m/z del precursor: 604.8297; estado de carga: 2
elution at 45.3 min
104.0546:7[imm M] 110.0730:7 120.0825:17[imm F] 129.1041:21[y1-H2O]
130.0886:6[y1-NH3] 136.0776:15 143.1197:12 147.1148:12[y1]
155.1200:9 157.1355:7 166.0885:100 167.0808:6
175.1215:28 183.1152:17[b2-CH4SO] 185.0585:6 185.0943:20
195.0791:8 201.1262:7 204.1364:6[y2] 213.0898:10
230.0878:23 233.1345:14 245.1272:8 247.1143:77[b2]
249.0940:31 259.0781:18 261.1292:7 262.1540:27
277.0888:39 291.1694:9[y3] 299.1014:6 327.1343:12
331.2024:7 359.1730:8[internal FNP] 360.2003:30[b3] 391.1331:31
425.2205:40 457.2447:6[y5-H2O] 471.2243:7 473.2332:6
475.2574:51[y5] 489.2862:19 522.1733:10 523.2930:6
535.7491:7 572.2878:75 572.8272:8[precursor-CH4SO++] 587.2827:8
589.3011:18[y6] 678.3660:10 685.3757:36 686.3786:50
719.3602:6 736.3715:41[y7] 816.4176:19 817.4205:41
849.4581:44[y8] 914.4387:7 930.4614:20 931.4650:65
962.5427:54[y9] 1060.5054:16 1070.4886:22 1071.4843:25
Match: VM(+15.99)IIFNPSSGK (prob. 99%)
Mods: oxidation on M2
Error: +14.7 ppm
Bond coverage: 8 of 10
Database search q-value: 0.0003
Observed mass: 1207.645 Da
Another precursor seems to contribute: M(+15.99)ENMLFYSR (2+), giving 175.1215 y1, 262.1540 y2, 277.0888 b2, 391.1331 b3, 425.2205 y3, 522.1733 b4, 572.2878 y4, 685.3757 y5, 816.4176 y6, 930.4614 y7

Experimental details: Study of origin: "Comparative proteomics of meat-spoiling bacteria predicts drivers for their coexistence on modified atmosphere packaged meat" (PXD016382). Sample conditions: material: bacterial cells; medium: meat simulation medium; time: exponential growth phase. Proteins were cut into peptides with trypsin. The instrument was Q Exactive HF-X, and the fragmentation method was HCD.